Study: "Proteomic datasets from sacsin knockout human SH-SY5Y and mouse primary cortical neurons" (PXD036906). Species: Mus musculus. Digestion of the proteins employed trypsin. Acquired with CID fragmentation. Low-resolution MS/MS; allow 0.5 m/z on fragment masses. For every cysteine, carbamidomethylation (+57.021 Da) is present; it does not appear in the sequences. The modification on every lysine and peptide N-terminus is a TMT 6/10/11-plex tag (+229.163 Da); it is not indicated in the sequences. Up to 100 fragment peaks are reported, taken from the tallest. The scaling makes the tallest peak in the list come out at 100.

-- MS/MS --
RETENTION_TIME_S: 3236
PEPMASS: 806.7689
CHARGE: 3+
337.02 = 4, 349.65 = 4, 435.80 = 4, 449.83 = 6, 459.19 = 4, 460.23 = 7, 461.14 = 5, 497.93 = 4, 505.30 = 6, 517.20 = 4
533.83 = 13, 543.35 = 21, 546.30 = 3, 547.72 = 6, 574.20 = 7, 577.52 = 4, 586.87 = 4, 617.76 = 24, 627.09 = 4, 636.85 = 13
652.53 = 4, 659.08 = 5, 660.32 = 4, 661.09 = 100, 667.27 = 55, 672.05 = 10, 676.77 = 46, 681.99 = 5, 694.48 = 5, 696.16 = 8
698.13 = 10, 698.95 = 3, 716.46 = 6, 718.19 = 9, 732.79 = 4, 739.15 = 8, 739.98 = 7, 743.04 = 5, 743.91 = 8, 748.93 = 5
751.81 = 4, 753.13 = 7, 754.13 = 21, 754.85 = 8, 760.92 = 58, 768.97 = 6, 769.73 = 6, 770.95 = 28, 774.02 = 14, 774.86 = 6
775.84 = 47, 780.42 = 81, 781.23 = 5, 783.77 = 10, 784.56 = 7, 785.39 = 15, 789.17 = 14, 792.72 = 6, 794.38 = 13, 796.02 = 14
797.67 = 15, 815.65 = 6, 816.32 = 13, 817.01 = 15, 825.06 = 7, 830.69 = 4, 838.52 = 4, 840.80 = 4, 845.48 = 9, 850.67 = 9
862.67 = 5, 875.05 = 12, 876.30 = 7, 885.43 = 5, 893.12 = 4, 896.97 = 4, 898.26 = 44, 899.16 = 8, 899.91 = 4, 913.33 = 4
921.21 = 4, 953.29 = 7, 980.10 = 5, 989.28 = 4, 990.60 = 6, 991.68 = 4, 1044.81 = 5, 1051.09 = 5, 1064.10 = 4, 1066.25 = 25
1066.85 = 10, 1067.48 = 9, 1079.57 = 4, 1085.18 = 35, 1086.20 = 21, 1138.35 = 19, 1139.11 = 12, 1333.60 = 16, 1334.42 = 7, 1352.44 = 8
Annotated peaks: y5 at 517.20, y12^2 at 543.35, y6 at 574.20, b12^2 at 617.76, y7 at 661.09, b13^2 at 667.27, y15^2 at 676.77, b6 at 698.13, b6 M+1 at 698.95, y8 at 718.19, y17^2 at 760.92, b15-18^2 at 770.95, b15^2 at 780.42, y9 at 789.17, y18-18^2 at 816.32, b17^2 at 850.67, b8 at 898.26, b8 M+1 at 899.16, y12 at 1085.18, y12 M+1 at 1086.20, b13 at 1333.60, b13 M+1 at 1334.42, y15 at 1352.44
Peptide call: AAALAAAEPAPAVPQAAGSGGPTSR (almost certain, 99%)
Modified residues: only the fixed ones | Mass error: -0.7 ppm | Share of listed intensity explained: 51% | Bond coverage: 11 of 24 | From protein: Solute carrier family 25 member 16 (Slc25a16, Q8C0K5) | Location: 7-31 | Protein's organism: Mus musculus | Measured neutral mass: 2417.285 Da | Cleavage: one end was not made by the enzyme | Residues the ladder does not order: A1-A6, A7-E8, P9-A10, P11-A12, P14-Q15, G21-R25